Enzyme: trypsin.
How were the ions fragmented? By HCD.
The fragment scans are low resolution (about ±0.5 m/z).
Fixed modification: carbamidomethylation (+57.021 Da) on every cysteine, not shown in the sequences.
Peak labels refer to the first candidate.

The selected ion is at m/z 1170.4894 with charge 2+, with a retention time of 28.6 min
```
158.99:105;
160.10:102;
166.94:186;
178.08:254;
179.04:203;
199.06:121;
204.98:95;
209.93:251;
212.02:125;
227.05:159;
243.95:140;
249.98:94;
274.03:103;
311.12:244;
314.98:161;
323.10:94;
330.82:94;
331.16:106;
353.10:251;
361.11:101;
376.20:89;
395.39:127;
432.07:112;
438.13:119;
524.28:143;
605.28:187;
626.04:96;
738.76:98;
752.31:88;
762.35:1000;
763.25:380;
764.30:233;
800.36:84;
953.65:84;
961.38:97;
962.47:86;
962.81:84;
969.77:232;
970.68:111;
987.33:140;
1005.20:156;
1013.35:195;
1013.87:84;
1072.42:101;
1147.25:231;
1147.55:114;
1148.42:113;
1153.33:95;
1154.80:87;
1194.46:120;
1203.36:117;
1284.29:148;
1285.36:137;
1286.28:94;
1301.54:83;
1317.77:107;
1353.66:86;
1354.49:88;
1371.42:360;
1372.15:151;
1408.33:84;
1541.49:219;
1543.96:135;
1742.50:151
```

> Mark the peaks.
762.35 y13-H2O^2+, 1371.42 y11, 969.77 y17^2+, 1147.25 y9, 1541.49 y13, 1013.35 y18^2+, 314.98 b3, 227.05 b2-NH3, 1742.50 y15, 1284.29 y10, 243.95 b2, 987.33 y8, 1285.36 y10 iso1, 626.04 y5, 376.20 y3, 1353.66 b13

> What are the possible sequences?
1. NEASPVNSGISHCCNSSYSNR (99%)

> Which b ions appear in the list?
b2, b3 and b13.

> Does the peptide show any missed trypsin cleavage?
None.